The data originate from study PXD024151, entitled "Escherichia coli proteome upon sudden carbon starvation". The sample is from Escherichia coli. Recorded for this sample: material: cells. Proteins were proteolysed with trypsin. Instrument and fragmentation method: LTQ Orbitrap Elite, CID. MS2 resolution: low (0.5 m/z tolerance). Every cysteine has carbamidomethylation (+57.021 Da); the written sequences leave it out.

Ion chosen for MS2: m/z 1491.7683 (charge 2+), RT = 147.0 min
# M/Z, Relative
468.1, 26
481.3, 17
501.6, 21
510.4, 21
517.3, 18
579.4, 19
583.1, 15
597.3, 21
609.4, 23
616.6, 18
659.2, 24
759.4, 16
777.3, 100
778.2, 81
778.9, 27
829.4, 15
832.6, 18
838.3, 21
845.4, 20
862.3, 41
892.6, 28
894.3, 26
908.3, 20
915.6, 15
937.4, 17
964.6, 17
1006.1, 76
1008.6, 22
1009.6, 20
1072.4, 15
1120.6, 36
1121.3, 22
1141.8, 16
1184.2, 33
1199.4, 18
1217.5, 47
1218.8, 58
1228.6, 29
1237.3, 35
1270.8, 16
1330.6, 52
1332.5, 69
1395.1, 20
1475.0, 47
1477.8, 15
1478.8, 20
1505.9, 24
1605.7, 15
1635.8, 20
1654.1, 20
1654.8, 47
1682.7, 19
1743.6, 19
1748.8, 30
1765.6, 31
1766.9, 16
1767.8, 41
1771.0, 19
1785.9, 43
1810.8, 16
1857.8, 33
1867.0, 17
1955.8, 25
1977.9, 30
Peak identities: 609.4 (y5+), 777.3 (y7+ +PA), 892.6 (y8+ +D), 1120.6 (y10+ +DI), 1217.5 (y11+ +P), 1330.6 (y12+ +L), 1477.8 (y13+ +F), 1785.9 (y16+ +GNH), 1955.8 (y18+ +VA), 1237.3 (y23++), 510.4 (b5+), 597.3 (b6+ +S), 1505.9 (b15+), 1977.9 (b19+), 759.4 (y7-H2O+), 579.4 (b6-H2O+), 1635.8 (b16-NH3+), 1748.8 (b17-NH3+)
Possible identities:
- [-17.0265]-QTLAISTDTLVAGNHFLPDIDPADLAYK	90%
Modifications: cyclisation to pyroglutamate on the N-terminus | Chemical formula: C135H208N32O44 | Cleavages seen: 12 of 27 | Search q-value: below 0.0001 | Species: Escherichia coli | Neutral mass: 2981.522 Da